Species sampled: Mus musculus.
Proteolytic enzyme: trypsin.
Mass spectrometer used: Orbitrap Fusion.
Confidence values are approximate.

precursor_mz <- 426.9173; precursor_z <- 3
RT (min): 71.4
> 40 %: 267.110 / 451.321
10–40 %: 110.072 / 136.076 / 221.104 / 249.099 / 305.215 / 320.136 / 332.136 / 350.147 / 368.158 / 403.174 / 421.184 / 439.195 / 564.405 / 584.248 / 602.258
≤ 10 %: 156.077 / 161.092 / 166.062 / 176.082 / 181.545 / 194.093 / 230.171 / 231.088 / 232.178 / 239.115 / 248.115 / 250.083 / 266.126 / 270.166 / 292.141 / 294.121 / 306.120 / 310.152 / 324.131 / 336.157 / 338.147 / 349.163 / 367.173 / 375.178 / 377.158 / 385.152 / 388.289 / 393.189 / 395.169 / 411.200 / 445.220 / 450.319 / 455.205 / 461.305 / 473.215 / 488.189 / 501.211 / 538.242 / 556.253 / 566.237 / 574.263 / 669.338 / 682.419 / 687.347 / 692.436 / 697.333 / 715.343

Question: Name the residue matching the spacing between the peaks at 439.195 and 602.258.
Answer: gap=163.063; residue=tyrosine (Y); residue mass=163.063

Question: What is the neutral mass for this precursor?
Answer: M = (m/z − 1.00728) × 3 = 1277.730 Da.

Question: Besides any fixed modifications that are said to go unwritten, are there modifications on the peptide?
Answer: Yes (a TMTpro tag on K8).

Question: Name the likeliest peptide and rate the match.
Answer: EHTAYLIK[+304.2071] (confident)

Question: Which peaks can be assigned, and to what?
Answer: 451.321 -> y1, 267.110 -> b2, 350.147 -> b3-H2O, 421.184 -> b4-H2O, 249.099 -> b2-H2O, 439.195 -> b4, 368.158 -> b3, 136.076 -> Y immonium, 564.405 -> y2, 602.258 -> b5, 110.072 -> H immonium, 305.215 -> whole tag, 584.248 -> b5-H2O, 239.115 -> a2, 574.263 -> a5, 473.215 -> int. HTAY, 697.333 -> b6-H2O, 336.157 -> int. TAY, 715.343 -> b6, 310.152 -> int. HTA, 411.200 -> a4, 292.141 -> int. HTA-H2O, 687.347 -> a6